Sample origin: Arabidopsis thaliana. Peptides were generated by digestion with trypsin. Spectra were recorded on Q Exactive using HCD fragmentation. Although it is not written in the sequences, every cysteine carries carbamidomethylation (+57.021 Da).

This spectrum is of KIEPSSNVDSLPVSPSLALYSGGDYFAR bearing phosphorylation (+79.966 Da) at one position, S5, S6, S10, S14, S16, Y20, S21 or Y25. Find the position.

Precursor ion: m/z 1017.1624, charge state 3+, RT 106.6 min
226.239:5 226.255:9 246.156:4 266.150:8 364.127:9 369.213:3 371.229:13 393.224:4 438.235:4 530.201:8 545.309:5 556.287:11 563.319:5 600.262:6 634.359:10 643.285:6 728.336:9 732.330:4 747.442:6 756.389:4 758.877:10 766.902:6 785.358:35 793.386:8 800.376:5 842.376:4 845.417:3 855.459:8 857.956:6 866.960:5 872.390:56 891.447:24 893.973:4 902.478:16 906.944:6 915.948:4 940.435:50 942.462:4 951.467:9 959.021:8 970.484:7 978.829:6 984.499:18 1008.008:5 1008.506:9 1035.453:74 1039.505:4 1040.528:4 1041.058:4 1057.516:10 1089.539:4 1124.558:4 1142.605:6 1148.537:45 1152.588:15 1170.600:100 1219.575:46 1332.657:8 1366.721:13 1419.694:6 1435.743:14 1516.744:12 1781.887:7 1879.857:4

Result: site S14, KIEPSSNVDSLPVS(+79.97)PSLALYSGGDYFAR. y14(2+) at 758.877, y13 at 1419.694 and y14 at 1516.744 can be explained by S14 but not by S16. Putting the modification on S14 matches y17(2+) at 940.435, b11 at 1170.600 and b13 at 1366.721; putting it on S10 does not. On the basis of y9 at 1035.453, y10 at 1148.537 and y11 at 1219.575, the site that fits is S14, not Y20.

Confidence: 99%
Peak annotations:
b11: 1170.60
y9: 1035.45
y8: 872.39
y17(2+): 940.44
y11: 1219.58
y10: 1148.54
y7: 785.36
y17-H3PO4(2+): 891.45
p-H3PO4(3+): 984.50
b18-H3PO4(2+): 902.48
b11-H2O: 1152.59
b14-H3PO4: 1435.74
b13: 1366.72
b3: 371.23
y14: 1516.74
y4: 556.29
b10: 1057.52
y14(2+): 758.88
b18(2+): 951.47
b19(2+)+i: 1008.51
y6: 728.34
int(PVS(+79.97)): 364.13
b19-H3PO4(2+): 959.02
y12: 1332.66
b8: 855.46
y15-H3PO4(2+): 793.39
y17-H3PO4: 1781.89
b9: 970.48
b15-H3PO4(2+): 766.90
y13: 1419.69
int(PSSNVD): 600.26
b17-H2O(2+): 906.94
a11: 1142.61
b19(2+): 1008.01
b17-H3PO4(2+): 866.96
b10-H2O: 1039.51
y3: 393.22
b17(2+): 915.95
b18-H2O(2+): 942.46
y15(2+): 842.38
y2: 246.16
b7: 756.39
b20(2+): 1089.54
y17: 1879.86
int(PSLA): 369.21